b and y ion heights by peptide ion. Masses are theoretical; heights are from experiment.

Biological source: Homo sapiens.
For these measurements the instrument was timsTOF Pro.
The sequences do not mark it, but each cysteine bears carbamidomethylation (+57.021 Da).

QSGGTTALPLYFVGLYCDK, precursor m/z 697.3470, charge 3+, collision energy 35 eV
585.234 449 y4
698.318 246 y5
716.357 411 b8
755.339 513 y6
854.408 187 y7
926.494 999 b10
981.487 619 y18 2+
1001.476 406 y8

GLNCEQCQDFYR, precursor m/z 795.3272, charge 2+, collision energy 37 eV
285.156 991 b3
338.182 910 y2
445.186 715 b4
485.251 845 y3
574.229 999 b5
600.278 991 y4
702.288 959 b6
728.336 796 y5
862.318 341 b7
888.367 650 y6
990.377 309 b8
1016.425 812 y7
1105.404 414 b9
1145.468 658 y8
1252.472 179 b10
1305.499 601 y9
1419.542 211 y10

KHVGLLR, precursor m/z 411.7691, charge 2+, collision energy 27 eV
288.203 350 y2
401.287 303 y3
458.309 649 y4
557.377 999 y5
648.419 199 b6
694.436 627 y6

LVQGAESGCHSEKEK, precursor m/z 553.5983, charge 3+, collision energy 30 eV
213.160 522 b2
341.218 208 b3
520.235 376 b10 2+
531.238 752 y9 2+
620.325 449 y5
631.278 589 y11 2+
659.788 483 y12 2+
723.818 999 y13 2+
757.384 241 y6
773.352 573 y14 2+
974.436 241 y8
1061.468 359 y9
1318.569 455 y12

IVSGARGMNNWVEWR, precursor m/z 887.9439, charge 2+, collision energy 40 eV
428.250 706 b5
490.241 751 y3
886.456 864 b9
889.432 999 y6
1191.536 601 y9
1347.637 699 y10

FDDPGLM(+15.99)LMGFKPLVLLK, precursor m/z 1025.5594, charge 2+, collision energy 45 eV
378.130 531 b3
475.182 583 b4
532.204 874 b5
585.433 395 y5
645.288 770 b6
682.486 999 y6
792.323 510 b7
810.581 666 y7
905.407 916 b8
1014.671 458 y9
1036.448 500 b9
1258.796 780 y11

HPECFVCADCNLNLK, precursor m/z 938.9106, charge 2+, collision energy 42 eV
374.240 799 y3
761.397 500 y6
770.329 999 b6
1107.492 200 y9
1206.561 809 y10
1390.497 509 b11
1513.660 869 y12